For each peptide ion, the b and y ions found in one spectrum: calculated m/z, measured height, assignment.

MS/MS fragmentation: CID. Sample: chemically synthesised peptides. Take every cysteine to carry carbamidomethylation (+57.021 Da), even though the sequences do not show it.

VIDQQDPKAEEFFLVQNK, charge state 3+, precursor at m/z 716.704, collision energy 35
213.160 20 b2
261.156 20 y2
328.187 20 b3
374.721 10 y6++
389.214 50 y3
448.255 10 y7++
456.245 30 b4
488.283 160 y4
562.783 20 b10++
584.304 50 b5
601.367 140 y5
627.304 50 b11++
699.331 210 b6
700.838 120 b12++
725.390 220 y12++
748.435 120 y6
774.372 150 b13++
782.904 90 y13++
830.914 160 b14++
846.933 100 y14++
880.449 140 b15++
895.504 60 y7
910.963 80 y15++
944.478 60 b16++
968.476 999 y16++
1001.499 50 b17++
1024.546 50 y8
1124.558 10 b10
1224.626 20 y10
1253.601 10 b11
1449.774 20 y12

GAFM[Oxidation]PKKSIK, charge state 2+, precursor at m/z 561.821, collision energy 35
276.134 363 b3
388.710 45 b7++
423.170 272 b4
424.257 272 y7++
475.324 182 y4
488.768 227 b9++
497.791 999 y8++
533.310 91 y9++
700.472 908 y6
847.507 136 y7
976.528 818 b9
994.575 182 y8

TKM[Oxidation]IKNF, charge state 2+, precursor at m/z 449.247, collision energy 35
166.086 130 y1
230.150 462 b2
245.638 92 b4++
261.158 74 y4++
280.129 296 y2
309.686 92 b5++
334.675 130 y5++
366.707 814 b6++
377.185 204 b3
398.723 278 y6++
408.224 481 y3
490.269 240 b4
521.308 204 y4
618.364 444 b5
668.344 999 y5
732.407 111 b6

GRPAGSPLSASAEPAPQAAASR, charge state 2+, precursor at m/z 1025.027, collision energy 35
382.220 12 b4
439.241 12 b5
475.262 36 y5
526.273 48 b6
578.291 12 y12++
591.299 24 b13++
613.810 12 y13++
639.826 48 b14++
700.374 132 y7
723.870 12 b16++
736.410 60 b8
762.394 24 y16++
771.411 36 y8
787.900 12 b17++
805.910 48 y17++
823.442 60 b9
834.421 72 y18++
858.937 12 b19++
868.464 999 y9
869.940 72 y19++
894.479 84 b10
918.466 72 y20++
981.511 205 b11
996.516 60 y21++
997.506 84 y10
1052.548 108 b12
1068.543 36 y11
1155.575 84 y12
1181.591 939 b13
1226.612 48 y13
1278.644 24 b14
1313.644 84 y14
1349.681 313 b15
1426.729 24 y15
1523.781 120 y16
1574.792 24 b17
1645.829 24 b18
1667.835 24 y18
1835.925 36 y20
1874.936 72 b21

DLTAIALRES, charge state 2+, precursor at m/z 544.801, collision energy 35
229.118 111 b2
235.092 166 y2
330.166 111 b3
391.194 500 y3
401.203 222 b4
427.758 166 b8++
430.745 111 y8++
487.287 111 y9++
492.280 555 b9++
504.278 444 y4
514.287 555 b5
575.315 721 y5
585.324 389 b6
688.399 389 y6
698.408 389 b7
759.436 166 y7
854.509 999 b8
860.484 166 y8
983.552 166 b9

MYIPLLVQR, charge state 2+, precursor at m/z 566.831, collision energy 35
295.111 360 b2
303.178 20 y2
363.237 70 y6++
402.246 40 y3
408.195 370 b3
419.779 140 y7++
501.311 50 y8++
505.248 20 b4
515.330 40 y4
618.332 20 b5
725.467 999 y6
731.416 30 b6
830.484 20 b7
838.551 130 y7
958.543 20 b8
1001.614 10 y8

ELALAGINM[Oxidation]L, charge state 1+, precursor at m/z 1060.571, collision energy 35
393.180 300 y3
427.255 40 b4
498.292 70 b5
506.264 40 y4
555.314 340 b6
563.286 839 y5
634.323 999 y6
668.398 839 b7
747.407 689 y7
782.441 250 b8
818.444 450 y8
929.476 859 b9

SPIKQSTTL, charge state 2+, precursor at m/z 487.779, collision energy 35
185.092 160 b2
233.150 519 y2
298.176 280 b3
334.197 80 y3
371.708 27 b7++
395.737 480 y7++
421.229 40 y4
422.232 999 b8++
426.271 160 b4
444.263 613 y8++
549.288 160 y5
554.330 120 b5
641.362 266 b6
677.383 799 y6
742.409 733 b7
790.467 440 y7
843.457 613 b8

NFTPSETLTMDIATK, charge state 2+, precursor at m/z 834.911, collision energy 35
262.119 90 b2
319.198 20 y3
363.166 110 b3
432.282 20 y4
547.251 40 b5
653.832 240 y12++
676.294 20 b6
678.349 40 y6
704.355 330 y13++
777.341 20 b7
777.890 20 y14++
779.397 100 y7
890.425 20 b8
892.481 40 y8
991.473 10 b9
993.529 120 y9
1122.514 40 b10
1209.603 70 y11
1237.541 20 b11
1306.656 999 y12
1350.625 20 b12
1407.704 170 y13
1421.662 10 b13
1522.709 10 b14

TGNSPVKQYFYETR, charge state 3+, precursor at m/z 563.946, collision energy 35
175.119 30 y1
273.119 40 b3
276.167 450 y2
284.640 150 y4++
342.687 70 b7++
358.174 250 y5++
360.151 180 b4
405.209 460 y3
406.717 140 b8++
439.706 130 y6++
457.204 30 b5
488.248 340 b9++
503.735 40 y7++
556.273 40 b6
567.783 10 y8++
568.273 400 y4
617.317 30 y9++
643.314 210 b11++
665.843 999 y10++
684.367 100 b7
707.836 130 b12++
709.359 559 y11++
715.341 959 y5
758.359 100 b13++
766.381 410 y12++
794.891 80 y13++
812.426 230 b8
878.404 180 y6
975.489 230 b9
1006.463 20 y7
1122.558 80 b10